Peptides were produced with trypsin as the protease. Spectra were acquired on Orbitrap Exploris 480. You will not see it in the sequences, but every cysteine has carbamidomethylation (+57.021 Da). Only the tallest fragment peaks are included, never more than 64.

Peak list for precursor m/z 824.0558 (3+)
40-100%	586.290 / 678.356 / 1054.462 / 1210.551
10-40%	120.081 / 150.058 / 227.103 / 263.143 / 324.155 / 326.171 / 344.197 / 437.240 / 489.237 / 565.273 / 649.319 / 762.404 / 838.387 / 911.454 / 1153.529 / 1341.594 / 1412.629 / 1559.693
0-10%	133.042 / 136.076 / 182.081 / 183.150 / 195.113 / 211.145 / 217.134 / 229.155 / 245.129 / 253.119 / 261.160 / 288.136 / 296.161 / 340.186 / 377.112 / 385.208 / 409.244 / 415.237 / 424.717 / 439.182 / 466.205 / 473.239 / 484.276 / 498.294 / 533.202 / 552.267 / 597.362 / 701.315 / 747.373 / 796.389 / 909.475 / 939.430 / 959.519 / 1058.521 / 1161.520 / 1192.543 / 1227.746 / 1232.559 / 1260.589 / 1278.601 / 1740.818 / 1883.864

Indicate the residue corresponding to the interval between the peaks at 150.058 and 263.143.
Subtraction gives 113.085, which matches the residue mass of leucine or isoleucine (L/I) (113.084).

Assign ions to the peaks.
y5 (586.290), b12 (1210.551), b10 (1054.462), b7 (678.356), b6 (565.273), internal-PPE (324.155), b14 (1412.629), b11 (1153.529), internal-PLD (326.171), F immonium (120.081), b8 (838.387), b13 (1341.594), y1 (150.058), b15 (1559.693), y8 (911.454), internal-PLDPPE (649.319), internal-PPEL (437.240), y2 (263.143), y4 (489.237), internal-PE (227.103), internal-FP (245.129), internal-CTD (377.112), C(cam) immonium (133.042), b12-H2O (1192.543), internal-FPLD (473.239), internal-PEL (340.186), internal-DPPE (439.182), b9 (939.430), internal-FP-CO (217.134), b5 (466.205), internal-PP (195.113), internal-PL-CO (183.150), y6 (701.315), y7-H2O (796.389), internal-VGM (288.136), y11 (1260.589), y9 (1058.521), internal-PL (211.145)

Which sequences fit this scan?
HAGAEVICTDVGMAFPLDPPELM
Conf.: 99%

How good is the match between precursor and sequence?
theoretical_mz=824.0532; error=+3.1 ppm.

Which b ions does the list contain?
b5, b6, b7, b8, b9, b10, b11, b12, b13, b14 and b15.